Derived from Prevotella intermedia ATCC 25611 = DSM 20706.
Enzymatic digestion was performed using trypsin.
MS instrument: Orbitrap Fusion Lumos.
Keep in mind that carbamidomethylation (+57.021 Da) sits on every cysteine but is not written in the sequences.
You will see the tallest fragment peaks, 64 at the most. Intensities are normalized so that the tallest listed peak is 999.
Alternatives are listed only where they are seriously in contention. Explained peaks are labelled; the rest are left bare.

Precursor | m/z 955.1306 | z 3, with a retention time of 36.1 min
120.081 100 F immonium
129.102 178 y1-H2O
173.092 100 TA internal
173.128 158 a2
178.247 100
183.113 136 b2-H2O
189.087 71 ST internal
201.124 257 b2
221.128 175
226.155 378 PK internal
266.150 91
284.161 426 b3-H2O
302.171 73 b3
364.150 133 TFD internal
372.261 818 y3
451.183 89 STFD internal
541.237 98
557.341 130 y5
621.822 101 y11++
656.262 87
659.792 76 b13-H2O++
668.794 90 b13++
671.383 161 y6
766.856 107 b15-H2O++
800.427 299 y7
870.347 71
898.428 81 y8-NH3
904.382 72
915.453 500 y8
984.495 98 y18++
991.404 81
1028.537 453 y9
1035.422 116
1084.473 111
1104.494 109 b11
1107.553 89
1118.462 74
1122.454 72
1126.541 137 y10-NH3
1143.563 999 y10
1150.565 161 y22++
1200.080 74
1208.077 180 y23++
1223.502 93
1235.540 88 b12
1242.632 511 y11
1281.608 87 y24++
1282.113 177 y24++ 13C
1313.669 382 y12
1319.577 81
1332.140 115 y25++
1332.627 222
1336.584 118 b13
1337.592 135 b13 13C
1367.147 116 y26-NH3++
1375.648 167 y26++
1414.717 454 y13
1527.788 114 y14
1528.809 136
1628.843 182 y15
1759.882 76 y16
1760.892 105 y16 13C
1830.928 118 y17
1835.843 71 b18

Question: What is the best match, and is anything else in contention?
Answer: ISTFDSGSTHAMTLTAVDLDENGQPKK
ID confidence: almost certain, 99%

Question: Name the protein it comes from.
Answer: Aminopeptidase (CTM59_12260, A0A0H5B800), residues 377 to 403 (other genes whose proteins hold it: 6).

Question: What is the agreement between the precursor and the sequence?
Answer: By calculation the m/z is 955.1308, which means an error of -0.2 ppm.